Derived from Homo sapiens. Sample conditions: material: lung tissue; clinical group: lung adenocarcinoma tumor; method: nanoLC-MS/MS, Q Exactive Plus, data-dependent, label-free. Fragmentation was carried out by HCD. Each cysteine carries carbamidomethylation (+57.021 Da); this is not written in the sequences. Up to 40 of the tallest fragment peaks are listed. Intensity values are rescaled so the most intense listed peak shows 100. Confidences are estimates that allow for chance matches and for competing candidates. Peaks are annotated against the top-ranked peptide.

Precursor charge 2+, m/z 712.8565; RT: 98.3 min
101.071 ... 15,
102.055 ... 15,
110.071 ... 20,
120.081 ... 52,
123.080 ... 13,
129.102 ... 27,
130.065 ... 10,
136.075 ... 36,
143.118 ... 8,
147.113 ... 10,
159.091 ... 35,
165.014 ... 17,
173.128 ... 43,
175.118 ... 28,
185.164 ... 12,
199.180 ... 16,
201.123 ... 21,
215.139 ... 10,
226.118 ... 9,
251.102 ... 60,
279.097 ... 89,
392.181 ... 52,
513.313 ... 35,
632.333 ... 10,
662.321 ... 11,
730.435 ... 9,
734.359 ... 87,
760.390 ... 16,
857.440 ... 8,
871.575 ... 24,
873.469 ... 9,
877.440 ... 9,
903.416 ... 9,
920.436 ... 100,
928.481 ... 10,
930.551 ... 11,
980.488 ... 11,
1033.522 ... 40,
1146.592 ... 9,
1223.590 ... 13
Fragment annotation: [(102.055, "imm. E"), (120.081, "imm. F"), (136.075, "imm. Y"), (159.091, "imm. W"), (175.118, "y1"), (251.102, "a2"), (279.097, "b2"), (392.181, "b3"), (734.359, "y5"), (903.416, "y6-NH3"), (920.436, "y6"), (1033.522, "y7")]
First choice: DYLIWPWFER [85%]
PTMs: none | Elemental formula: C72H93N15O16 | Theoretical neutral mass: 1423.6925 Da | Intensity explained: 59% | Order not shown by the fragments: D1-Y2, P6-E9